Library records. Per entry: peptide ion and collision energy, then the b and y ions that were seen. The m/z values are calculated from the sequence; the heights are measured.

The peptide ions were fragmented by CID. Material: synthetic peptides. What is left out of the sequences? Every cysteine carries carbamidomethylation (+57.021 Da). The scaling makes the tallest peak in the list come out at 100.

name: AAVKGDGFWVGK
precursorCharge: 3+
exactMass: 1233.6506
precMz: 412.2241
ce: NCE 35
m_z: [143.081, 147.113, 152.105, 204.134, 214.137, 242.150, 245.145, 271.650, 300.161, 303.203, 318.679, 347.190, 370.245, 373.695, 404.703, 427.266, 433.214, 466.735, 489.282, 497.261, 516.269, 542.293, 544.780, 546.795, 582.314, 599.315, 636.350, 693.372, 746.383, 808.399, 865.420, 932.462]
I: [6, 1, 1, 3, 1, 1, 7, 2, 1, 11, 3, 1, 1, 4, 1, 1, 1, 7, 19, 3, 3, 1, 1, 100, 15, 6, 1, 2, 7, 1, 1, 1]
ion: ["b2", "y1", "y3++", "y2", "b5++", "b3", "y4++", "b6++", "b7++", "y3", "y5++", "y6++", "b4", "b8++", "y7++", "b5", "y8++", "b9++", "y4", "y9++", "b10++", "b6", "b11++", "y10++", "y11++", "b7", "y5", "y6", "b8", "y7", "y8", "b9"]

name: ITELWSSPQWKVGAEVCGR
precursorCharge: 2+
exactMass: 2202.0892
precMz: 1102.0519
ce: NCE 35
m_z: [344.182, 392.171, 457.266, 488.256, 491.239, 581.295, 620.282, 643.345, 645.325, 691.319, 693.851, 728.385, 730.377, 737.367, 748.341, 756.896, 780.883, 792.414, 817.409, 847.409, 873.923, 906.470, 914.462, 975.504, 994.986, 1014.996, 1042.520, 1045.510, 1161.583, 1228.600, 1289.642, 1356.695, 1386.695, 1455.763, 1473.727, 1512.785, 1560.759, 1583.822, 1712.864, 1746.838, 1971.963, 1988.965]
I: [3, 4, 3, 1, 13, 1, 8, 6, 1, 5, 4, 1, 3, 6, 61, 2, 6, 1, 4, 48, 22, 2, 2, 33, 8, 3, 5, 6, 18, 5, 4, 4, 100, 32, 36, 3, 46, 3, 7, 13, 1, 1]
ion: ["b3", "y3", "b4", "y9++", "y4", "y10++", "y5", "b5", "y11++", "y6", "y12++", "b12++", "b6", "y13++", "y7", "b13++", "y14++", "b14++", "b7", "y8", "y15++", "b16++", "b8", "y9", "y17++", "b18++", "b9", "y18++", "y10", "b10", "y11", "b11", "y12", "b12", "y13", "b13", "y14", "b14", "b15", "y15", "b17", "y17"]

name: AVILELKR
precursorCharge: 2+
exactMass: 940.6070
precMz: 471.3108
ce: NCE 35
m_z: [171.113, 175.119, 273.174, 284.197, 303.214, 329.716, 384.255, 386.258, 397.281, 416.298, 435.792, 526.324, 545.341, 639.408, 658.425, 767.503, 771.509, 870.577]
I: [11, 8, 1, 14, 5, 8, 1, 100, 4, 15, 10, 6, 37, 4, 53, 1, 36, 1]
ion: ["b2", "y1", "y4++", "b3", "y2", "y5++", "b7++", "y6++", "b4", "y3", "y7++", "b5", "y4", "b6", "y5", "b7", "y6", "y7"]

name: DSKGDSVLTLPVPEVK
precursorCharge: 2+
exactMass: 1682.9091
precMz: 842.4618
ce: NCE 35
m_z: [246.181, 331.161, 375.224, 388.183, 452.225, 472.277, 498.310, 503.210, 557.293, 571.345, 590.242, 591.361, 655.354, 668.398, 677.385, 689.310, 741.432, 769.409, 781.482, 784.948, 802.394, 882.529, 903.442, 995.614, 1016.526, 1094.682, 1113.579, 1181.714, 1212.647, 1296.741, 1309.700, 1353.762, 1438.742, 1481.857, 1537.811]
I: [6, 1, 3, 5, 2, 67, 3, 17, 2, 3, 6, 1, 3, 100, 5, 19, 34, 10, 37, 92, 23, 55, 16, 56, 48, 17, 2, 29, 46, 10, 2, 27, 13, 1, 6]
ion: ["y2", "b3", "y3", "b4", "b9++", "y4", "y9++", "b5", "b11++", "y5", "b6", "y11++", "b13++", "y6", "y13++", "b7", "y14++", "b15++", "y7", "y15++", "b8", "y8", "b9", "y9", "b10", "y10", "b11", "y11", "b12", "y12", "b13", "y13", "b14", "y14", "b15"]

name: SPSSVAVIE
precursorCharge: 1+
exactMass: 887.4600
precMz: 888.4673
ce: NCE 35
m_z: [261.145, 272.124, 359.156, 360.213, 431.250, 458.225, 529.262, 530.318, 617.350, 628.330, 704.383, 741.414, 801.435]
I: [1, 2, 1, 1, 1, 8, 26, 2, 1, 96, 2, 100, 1]
ion: ["y2", "b3", "b4", "y3", "y4", "b5", "b6", "y5", "y6", "b7", "y7", "b8", "y8"]